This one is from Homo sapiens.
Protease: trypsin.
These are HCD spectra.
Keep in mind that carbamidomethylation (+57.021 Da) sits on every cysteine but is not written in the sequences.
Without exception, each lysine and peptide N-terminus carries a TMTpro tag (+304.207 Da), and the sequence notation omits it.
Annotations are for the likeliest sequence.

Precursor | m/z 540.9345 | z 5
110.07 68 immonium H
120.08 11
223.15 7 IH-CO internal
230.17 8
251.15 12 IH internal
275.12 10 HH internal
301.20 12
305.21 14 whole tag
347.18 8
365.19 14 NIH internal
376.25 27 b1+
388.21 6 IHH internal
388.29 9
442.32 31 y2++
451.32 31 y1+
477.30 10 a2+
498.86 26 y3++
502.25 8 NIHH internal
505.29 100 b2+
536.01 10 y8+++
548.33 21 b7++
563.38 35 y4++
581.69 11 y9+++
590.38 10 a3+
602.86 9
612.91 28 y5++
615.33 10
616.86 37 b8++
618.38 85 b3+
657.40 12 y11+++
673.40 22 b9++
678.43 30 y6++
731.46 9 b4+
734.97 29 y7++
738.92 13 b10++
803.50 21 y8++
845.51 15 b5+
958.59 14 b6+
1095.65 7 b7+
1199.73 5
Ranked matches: {"AELINIHHLMVELKK": "99%"}
Chemical formula: C105[13C]21H213N25[15N]6O30S | Calculated mass: 2699.6342 Da | Bond coverage: 14 of 14 | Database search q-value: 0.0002 | Observed mass: 2699.636 Da